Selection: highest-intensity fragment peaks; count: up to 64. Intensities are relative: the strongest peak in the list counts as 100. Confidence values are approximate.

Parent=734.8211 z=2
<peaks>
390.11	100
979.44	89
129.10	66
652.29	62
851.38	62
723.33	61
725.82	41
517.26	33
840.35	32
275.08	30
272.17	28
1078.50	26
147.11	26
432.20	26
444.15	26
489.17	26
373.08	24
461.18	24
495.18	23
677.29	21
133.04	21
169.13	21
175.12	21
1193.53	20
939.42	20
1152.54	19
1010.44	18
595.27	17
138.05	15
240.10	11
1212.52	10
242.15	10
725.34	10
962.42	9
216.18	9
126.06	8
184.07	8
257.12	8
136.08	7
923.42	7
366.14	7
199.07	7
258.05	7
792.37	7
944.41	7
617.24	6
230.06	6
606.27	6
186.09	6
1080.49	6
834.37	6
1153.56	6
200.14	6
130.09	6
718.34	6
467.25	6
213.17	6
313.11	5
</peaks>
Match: QGAGSEVYC(+57.02)PSGEK, 0.99
PTMs: carbamidomethylation on C9
Formula: C60H93N17O24S
Theoretical neutral mass: 1467.6300 Da
Explained intensity: 26%
Backbone bonds with an ion: 7 of 13
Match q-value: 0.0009
Species: Nasonia vitripennis
Neutral mass: 1467.628 Da
Residues whose order the peaks leave open: Q1-G2, G4-E6, P10-E13
Peak labels: 129.10 y1-H2O, 130.09 y1-NH3, 133.04 imm(C(cam)), 136.08 imm(Y), 147.11 y1, 186.09 b2, 240.10 b3-NH3, 257.12 b3, 517.26 y5, 677.29 y6, 725.82 parent-H2O^2, 840.35 y7, 939.42 y8, 1212.52 y11

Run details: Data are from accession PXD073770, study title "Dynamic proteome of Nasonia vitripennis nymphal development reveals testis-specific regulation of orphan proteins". Organism of origin: Nasonia vitripennis. For digestion, trypsin was used. These spectra were measured on Q Exactive HF.